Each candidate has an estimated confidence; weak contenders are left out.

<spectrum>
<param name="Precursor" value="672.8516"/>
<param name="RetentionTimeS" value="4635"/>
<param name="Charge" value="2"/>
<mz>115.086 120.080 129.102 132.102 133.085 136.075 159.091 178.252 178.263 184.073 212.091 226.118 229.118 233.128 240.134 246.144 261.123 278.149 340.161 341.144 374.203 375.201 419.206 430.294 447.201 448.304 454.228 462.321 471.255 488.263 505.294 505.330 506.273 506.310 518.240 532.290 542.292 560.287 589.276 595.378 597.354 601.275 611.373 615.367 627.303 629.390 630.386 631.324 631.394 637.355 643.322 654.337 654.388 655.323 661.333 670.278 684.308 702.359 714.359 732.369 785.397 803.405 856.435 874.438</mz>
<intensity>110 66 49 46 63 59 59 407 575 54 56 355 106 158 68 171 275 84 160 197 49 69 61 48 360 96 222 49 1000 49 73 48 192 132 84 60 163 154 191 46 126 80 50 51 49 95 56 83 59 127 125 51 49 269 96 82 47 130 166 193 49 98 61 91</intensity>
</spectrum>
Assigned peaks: [(115.09, "a2"), (132.10, "y1"), (136.08, "imm(Y)"), (159.09, "imm(W)"), (229.12, "y2-NH3"), (240.13, "b3"), (246.14, "y2"), (340.16, "internal PQN"), (374.20, "y3"), (447.20, "internal PYW"), (454.23, "y4-NH3"), (471.26, "y4"), (518.24, "internal APYW"), (542.29, "y5"), (560.29, "internal PYWI"), (589.28, "b5"), (661.33, "internal PYWIT"), (702.36, "b6"), (732.37, "internal PYWITA"), (785.40, "b7-H2O"), (803.41, "b7"), (856.44, "b8-H2O"), (874.44, "b8")]
Proposed peptide: AAPYWITAPQNL - 0.99
PTMs: none; Calculated monoisotopic mass: 1343.6874 Da; Cleavages seen: 8 of 11; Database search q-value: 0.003; Observed mass: 1343.689 Da; Residues whose order the peaks leave open: A1-P3, Y4-W5

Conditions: Sample from Homo sapiens. Conditions of this sample: material: brain tumor tissue; clinical group: medulloblastoma; extract: HLA class II immunoprecipitation (Tü39 and L243). There was no protease digestion in this experiment. Spectra from Orbitrap Fusion Lumos, fragmentation method HCD.